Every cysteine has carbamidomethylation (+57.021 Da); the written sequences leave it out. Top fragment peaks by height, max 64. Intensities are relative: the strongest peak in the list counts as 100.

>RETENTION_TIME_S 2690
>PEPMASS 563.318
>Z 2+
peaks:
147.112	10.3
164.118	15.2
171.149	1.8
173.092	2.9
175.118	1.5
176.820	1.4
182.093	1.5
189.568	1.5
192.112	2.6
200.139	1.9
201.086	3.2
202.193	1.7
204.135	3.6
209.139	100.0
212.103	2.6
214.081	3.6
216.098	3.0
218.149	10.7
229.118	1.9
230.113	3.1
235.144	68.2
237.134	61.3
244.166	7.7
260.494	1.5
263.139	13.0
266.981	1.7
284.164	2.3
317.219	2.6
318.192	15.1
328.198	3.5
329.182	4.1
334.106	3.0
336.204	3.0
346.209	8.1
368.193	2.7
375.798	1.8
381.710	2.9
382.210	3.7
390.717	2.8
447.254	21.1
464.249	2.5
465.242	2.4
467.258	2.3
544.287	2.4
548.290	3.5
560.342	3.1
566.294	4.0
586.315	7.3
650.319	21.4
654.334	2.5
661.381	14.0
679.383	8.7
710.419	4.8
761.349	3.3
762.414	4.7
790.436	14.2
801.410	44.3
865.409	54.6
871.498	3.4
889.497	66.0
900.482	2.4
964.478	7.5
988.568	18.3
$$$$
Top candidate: HVVETLTQAK
Confidence: 99%
Other candidates: none
Molecular formula: C49H84N14O16
Cleavages seen: 9 of 9
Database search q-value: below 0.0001
Source protein: mannose-1-phosphate guanylyltransferase (B9G79_04565, A0A1Z3N5X9)
Taxon: Bdellovibrio bacteriovorus
Precursor neutral mass: 1124.621 Da
Interpreted peaks:
m/z 147.112: y1 +K
m/z 218.149: y2 +A
m/z 346.209: y3 +Q
m/z 447.254: y4 +T
m/z 560.342: y5 +L
m/z 661.381: y6 +T
m/z 790.436: y7 +E
m/z 889.497: y8 +V
m/z 988.568: y9 +V
m/z 237.134: b2 +HV
m/z 336.204: b3 +V
m/z 465.242: b4 +E
m/z 566.294: b5 +T
m/z 679.383: b6 +L
m/z 390.717: b7 2+ +T
m/z 200.139: y2-H2O
m/z 328.198: y3-H2O
m/z 329.182: y3-NH3
m/z 871.498: y8-H2O
m/z 318.192: b3-H2O
m/z 548.290: b5-H2O
m/z 762.414: b7-H2O
m/z 381.710: b7-H2O 2+
m/z 209.139: a2
m/z 212.103: int(TQ-H2O)
m/z 229.118: int(VE)
m/z 230.113: int(TQ)
Probable second peptide in the scan: YVSQGEM[+15.9949]IGK (2+, m/z 564.27): y2 204.135, b2 263.139, y3 317.219, y6 650.319, y8 865.409, y9 964.478

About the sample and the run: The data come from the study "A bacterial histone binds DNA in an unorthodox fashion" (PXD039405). Sample details: organism: Bdellovibrio bacteriovorus; material: cells; extract: whole cell extract; method: Q Exactive, HCD, 120 min gradient. The sample was digested using trypsin. Method used for fragmentation: HCD.